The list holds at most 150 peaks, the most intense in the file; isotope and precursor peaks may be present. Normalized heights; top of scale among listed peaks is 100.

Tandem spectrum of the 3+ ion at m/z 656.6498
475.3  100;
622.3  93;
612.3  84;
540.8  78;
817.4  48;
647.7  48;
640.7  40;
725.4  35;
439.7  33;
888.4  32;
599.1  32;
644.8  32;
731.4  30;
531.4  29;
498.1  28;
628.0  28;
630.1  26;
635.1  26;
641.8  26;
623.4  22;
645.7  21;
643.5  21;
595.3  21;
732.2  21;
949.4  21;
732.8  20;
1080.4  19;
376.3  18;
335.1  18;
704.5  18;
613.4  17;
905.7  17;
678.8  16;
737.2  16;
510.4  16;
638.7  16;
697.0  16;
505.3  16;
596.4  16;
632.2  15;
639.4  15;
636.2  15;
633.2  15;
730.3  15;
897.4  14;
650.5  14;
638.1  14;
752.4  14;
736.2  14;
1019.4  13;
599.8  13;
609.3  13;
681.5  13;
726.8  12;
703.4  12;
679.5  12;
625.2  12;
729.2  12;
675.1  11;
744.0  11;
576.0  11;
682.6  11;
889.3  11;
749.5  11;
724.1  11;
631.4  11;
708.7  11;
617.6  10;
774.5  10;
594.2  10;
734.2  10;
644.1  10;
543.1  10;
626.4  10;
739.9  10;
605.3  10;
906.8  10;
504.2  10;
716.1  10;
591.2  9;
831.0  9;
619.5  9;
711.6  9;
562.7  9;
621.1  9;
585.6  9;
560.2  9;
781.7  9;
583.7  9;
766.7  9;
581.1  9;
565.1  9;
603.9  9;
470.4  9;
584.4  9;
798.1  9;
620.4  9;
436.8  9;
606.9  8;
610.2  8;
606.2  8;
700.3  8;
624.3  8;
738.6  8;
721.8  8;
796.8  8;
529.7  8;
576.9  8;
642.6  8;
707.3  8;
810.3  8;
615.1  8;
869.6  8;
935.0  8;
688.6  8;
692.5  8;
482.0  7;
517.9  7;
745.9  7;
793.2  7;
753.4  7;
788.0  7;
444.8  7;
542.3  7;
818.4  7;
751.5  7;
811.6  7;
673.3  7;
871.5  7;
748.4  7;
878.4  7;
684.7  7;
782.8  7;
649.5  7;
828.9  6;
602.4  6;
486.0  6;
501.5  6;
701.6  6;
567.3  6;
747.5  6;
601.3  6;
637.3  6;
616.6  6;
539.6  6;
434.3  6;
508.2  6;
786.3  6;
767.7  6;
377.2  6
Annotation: y2+ +C(+57.02)R 335.1; y3+ +Y 498.1; y4+ +N 612.3; y5+ +L 725.4; y6+ +Y 888.4; y7+ +M 1019.4; y7++ 510.4; y9++ +FA 619.5; b2+ +(+229.16)-GF 434.3; b3+ +P 531.4; b4+ +A 602.4; b5+ +E 731.4; b6+ +F 878.4; b7+ +A 949.4; b7++ 475.3; b8++ +M 540.8; b9++ +Y 622.3; b10++ +L 678.8; b12++ +NY 817.4; b13++ +C(+57.02) 897.4; y5-H2O+ 707.3; y4+ isotope 613.4; y6+ isotope 889.3
Top candidate: (+229.16)-GFPAEFAMYLNYC(+57.02)R (0.99)
Molecular formula: C88[13C]4H131N20[15N]O23S2
Mass error: +0.2 ppm
Matched intensity: 32%
Backbone bonds with an ion: 12 of 13
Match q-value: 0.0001
Measured neutral mass: 1966.928 Da
Residues whose order the peaks leave open: G1-F2

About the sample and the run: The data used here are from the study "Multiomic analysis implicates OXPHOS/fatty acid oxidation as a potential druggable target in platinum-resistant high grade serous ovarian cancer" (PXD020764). Sample species: Homo sapiens. Conditions of this sample: material: cells; health: high grade serous ovarian cancer; extract: acetyl-lysine peptide enrichment (acetylome); multiplexed conditions: cell line pairs (platinum-sensitive and resistant), carboplatin 8 h, 24 h or vehicle, plus bridge channel. Peptides were generated by digestion with trypsin. The spectra come from Orbitrap Fusion, and fragmentation was by CID. Fragment tolerance: 0.5 m/z.